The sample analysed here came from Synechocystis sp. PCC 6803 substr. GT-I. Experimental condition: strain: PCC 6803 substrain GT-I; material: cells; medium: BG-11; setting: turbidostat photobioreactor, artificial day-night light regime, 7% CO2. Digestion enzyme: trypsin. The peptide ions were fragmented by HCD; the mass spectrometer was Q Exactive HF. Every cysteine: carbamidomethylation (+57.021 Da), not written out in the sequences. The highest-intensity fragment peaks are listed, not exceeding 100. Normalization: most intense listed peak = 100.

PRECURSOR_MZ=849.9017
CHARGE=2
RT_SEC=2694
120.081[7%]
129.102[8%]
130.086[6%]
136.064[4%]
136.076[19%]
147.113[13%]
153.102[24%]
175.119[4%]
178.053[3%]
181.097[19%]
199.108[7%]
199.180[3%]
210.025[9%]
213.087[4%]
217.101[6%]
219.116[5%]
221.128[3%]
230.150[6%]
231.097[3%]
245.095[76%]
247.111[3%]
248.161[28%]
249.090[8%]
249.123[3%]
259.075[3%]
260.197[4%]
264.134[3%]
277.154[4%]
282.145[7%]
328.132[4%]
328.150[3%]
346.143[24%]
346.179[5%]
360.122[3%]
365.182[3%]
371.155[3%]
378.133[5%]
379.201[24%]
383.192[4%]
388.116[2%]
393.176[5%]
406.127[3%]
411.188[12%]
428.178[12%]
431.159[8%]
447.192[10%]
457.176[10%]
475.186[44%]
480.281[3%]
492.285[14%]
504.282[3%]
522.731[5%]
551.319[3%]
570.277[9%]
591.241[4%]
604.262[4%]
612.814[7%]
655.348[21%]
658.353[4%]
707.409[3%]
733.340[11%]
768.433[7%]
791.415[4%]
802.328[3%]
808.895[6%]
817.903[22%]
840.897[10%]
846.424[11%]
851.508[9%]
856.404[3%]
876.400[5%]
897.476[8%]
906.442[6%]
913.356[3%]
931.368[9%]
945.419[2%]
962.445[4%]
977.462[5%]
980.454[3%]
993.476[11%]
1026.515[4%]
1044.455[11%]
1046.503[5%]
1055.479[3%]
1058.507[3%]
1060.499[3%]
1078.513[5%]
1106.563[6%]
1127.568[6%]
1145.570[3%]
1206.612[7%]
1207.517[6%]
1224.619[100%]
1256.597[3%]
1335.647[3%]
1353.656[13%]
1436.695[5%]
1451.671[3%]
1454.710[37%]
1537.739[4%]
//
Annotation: [(1224.62, "y10"), (245.10, "b2"), (475.19, "b4"), (1454.71, "y12"), (248.16, "y2"), (346.14, "b3"), (379.20, "y3"), (817.90, "parent-64^2"), (655.35, "y5"), (181.10, "b2-64"), (136.08, "immonium Y"), (492.29, "y4"), (147.11, "y1"), (1353.66, "y11"), (411.19, "b4-64"), (733.34, "int. PTEEIY"), (1044.46, "b9"), (457.18, "b4-18"), (840.90, "parent-18^2"), (447.19, "a4"), (570.28, "int. PTEEI"), (931.37, "b8"), (249.09, "int. M[+15.9949]T"), (129.10, "y1-18"), (897.48, "y7"), (199.11, "int. PT"), (768.43, "y6"), (1206.61, "y10-18"), (612.81, "y10^2"), (282.15, "b3-64"), (1127.57, "y9"), (217.10, "a2"), (1207.52, "b10"), (130.09, "y1-17"), (230.15, "y2-18"), (346.18, "int. LMT"), (1436.70, "y12-18"), (378.13, "int. M[+15.9949]TE"), (1026.52, "y8"), (328.13, "b3-18"), (277.15, "int. IY"), (213.09, "int. TE-18"), (1537.74, "y13-64"), (328.15, "int. TEP"), (802.33, "b7"), (231.10, "int. TE"), (1256.60, "b11-64"), (1335.65, "y11-18"), (913.36, "b8-18"), (980.45, "b9-64"), (360.12, "int. M[+15.9949]TE-18")]
Rank 1: PM[+15.9949]TEPTEEIYLMTK [99%]
Precursor mass error: -0.2 ppm; Explained intensity: 74%; Bond coverage: 12 of 13; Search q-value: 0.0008; Source protein: Argininosuccinate synthase (argG, P77973); Position in protein: 195-208; Organism: Synechocystis sp.; Peptide ends: one end was not made by the enzyme